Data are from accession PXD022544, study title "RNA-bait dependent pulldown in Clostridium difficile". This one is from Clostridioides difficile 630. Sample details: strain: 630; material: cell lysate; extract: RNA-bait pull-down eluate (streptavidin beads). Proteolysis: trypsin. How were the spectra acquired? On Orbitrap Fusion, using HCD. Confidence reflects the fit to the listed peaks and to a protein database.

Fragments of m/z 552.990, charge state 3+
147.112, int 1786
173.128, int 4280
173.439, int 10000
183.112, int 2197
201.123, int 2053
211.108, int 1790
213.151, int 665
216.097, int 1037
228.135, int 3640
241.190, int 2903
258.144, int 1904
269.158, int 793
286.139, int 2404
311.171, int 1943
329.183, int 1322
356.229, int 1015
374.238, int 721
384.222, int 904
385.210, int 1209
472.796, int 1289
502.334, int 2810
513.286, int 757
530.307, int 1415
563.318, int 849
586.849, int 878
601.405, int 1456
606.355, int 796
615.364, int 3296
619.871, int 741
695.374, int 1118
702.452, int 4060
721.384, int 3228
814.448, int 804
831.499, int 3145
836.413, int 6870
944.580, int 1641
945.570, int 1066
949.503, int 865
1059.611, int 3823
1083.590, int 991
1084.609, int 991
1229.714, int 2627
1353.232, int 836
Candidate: LNTVGIDLETVKQVK (99%)
Modified residues: none
Calculated monoisotopic mass: 1655.9458 Da
Intensity explained: 63%
Bond coverage: 12 of 14
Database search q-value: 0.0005
Source protein: Transcriptional regulator, SorC family (cggR, Q181U1)
Residues: 285-299
Organism: Clostridioides difficile
Neutral mass: 1655.948 Da
Ions assigned: 147.112 y1 | 173.128 TV-CO internal | 183.112 TV-H2O internal | 201.123 TV internal | 211.108 b2-NH3 | 216.097 NT internal | 228.135 b2 | 258.144 TVG internal | 286.139 GID internal | 311.171 b3-H2O | 329.183 b3 | 356.229 y3-H2O | 374.238 y3 | 385.210 VGID internal | 472.796 y8^2+ | 502.334 y4 | 530.307 y9^2+ | 586.849 y10^2+ | 601.405 y5 | 606.355 y11-H2O^2+ | 615.364 y11^2+ | 695.374 b7-H2O | 702.452 y6 | 831.499 y7 | 944.580 y8 | 1059.611 y9 | 1229.714 y11